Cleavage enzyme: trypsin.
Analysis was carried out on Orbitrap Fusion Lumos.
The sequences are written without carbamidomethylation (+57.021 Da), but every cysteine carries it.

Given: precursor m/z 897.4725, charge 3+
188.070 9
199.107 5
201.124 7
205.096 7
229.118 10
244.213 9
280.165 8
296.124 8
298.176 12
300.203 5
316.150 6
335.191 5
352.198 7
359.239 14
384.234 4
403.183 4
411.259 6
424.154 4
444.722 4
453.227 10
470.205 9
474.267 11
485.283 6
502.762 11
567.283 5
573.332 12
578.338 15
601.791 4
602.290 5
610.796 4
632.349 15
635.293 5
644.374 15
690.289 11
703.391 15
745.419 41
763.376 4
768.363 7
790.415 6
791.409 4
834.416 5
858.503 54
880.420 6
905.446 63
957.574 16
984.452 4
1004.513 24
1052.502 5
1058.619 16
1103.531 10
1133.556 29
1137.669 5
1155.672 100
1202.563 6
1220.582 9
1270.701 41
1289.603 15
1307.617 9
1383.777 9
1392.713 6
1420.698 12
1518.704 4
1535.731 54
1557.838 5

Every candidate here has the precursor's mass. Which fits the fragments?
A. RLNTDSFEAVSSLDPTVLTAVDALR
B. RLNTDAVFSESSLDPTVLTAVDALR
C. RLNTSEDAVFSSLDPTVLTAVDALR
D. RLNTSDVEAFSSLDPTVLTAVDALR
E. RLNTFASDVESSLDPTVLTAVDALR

RLNTFASDVESSLDPTVLTAVDALR, choice E. b and y ions matched to peaks: 24 for A, 25 for B, 23 for C, 23 for D and 31 for E.

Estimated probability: 0.99
Ions assigned: 199.107 int PT, 201.124 int SL, 229.118 int VE, 280.165 int PTV-18, 298.176 int PTV, 316.150 int VES, 352.198 b6^2+, 359.239 y3, 384.234 b3, 403.183 int VESS, 411.259 int PTVL, 453.227 b8^2+, 474.267 y4, 485.283 b4, 502.762 b9^2+, 567.283 b10^2+, 573.332 y5, 578.338 y11^2+, 601.791 b11-18^2+, 602.290 b11-17^2+, 610.796 b11^2+, 632.349 b5, 644.374 y6, 703.391 b6, 745.419 y7, 768.363 b14^2+, 790.415 b7, 858.503 y8, 905.446 b8, 957.574 y9, 1004.513 b9, 1058.619 y10, 1133.556 b10, 1137.669 y11-18, 1155.672 y11, 1202.563 b11-18, 1220.582 b11, 1270.701 y12, 1289.603 b12-18, 1307.617 b12, 1383.777 y13, 1392.713 a13, 1420.698 b13, 1518.704 b14-17, 1535.731 b14, 1557.838 y15